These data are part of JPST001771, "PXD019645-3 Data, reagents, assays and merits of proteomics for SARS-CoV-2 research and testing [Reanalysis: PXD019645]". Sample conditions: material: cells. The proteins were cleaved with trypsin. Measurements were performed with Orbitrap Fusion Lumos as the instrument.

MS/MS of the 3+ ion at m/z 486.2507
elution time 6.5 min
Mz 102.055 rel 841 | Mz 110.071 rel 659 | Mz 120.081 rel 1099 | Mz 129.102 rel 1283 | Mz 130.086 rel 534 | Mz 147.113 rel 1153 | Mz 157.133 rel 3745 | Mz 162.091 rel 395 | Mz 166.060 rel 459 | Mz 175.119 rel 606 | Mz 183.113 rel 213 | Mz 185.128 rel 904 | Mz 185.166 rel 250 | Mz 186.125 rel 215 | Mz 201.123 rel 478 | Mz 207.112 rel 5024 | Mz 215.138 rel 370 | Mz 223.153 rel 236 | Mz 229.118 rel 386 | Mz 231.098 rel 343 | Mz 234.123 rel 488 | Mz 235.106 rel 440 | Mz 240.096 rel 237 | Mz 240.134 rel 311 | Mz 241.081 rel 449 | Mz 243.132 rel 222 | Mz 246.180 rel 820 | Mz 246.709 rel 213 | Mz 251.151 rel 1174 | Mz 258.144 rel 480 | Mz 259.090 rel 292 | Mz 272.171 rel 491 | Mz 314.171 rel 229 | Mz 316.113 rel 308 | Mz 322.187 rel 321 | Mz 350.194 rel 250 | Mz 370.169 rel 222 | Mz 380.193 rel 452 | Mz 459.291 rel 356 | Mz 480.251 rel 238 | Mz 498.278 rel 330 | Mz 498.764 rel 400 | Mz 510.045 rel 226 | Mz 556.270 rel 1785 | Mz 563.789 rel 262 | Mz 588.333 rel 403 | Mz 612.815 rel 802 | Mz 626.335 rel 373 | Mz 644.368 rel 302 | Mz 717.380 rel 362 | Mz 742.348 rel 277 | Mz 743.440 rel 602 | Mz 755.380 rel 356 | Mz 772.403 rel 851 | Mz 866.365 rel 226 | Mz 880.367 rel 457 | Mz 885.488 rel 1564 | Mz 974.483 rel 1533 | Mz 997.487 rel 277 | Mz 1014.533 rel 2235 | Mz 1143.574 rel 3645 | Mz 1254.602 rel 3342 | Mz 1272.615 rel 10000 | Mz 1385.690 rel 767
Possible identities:
1) ALEEELEQSRPR | high, 99%
Modified residues: none | Chemical formula: C60H101N19O23 | Calculated mass: 1455.7318 Da | Measured neutral mass: 1455.730 Da | Stretches of unproven order: Q8-R10
Fragment annotation: y10 = 1272.615, a2 = 157.133, y9 = 1143.574, y10-18 = 1254.602, y8 = 1014.533, y7 = 885.488, b2 = 185.128, y6 = 772.403, E immonium = 102.055, y11 = 1385.690, y1 = 175.119, y2 = 272.171, internal-EE-18 = 241.081, y8-18^2 = 498.764, y5-17 = 626.335, internal-LE-28 = 215.138, y6-17 = 755.380, internal-EE-28 = 231.098, y4-17 = 498.278, y5^2 = 322.187, internal-EE = 259.090, precursor-18^3 = 480.251, b3 = 314.171, internal-LE = 243.132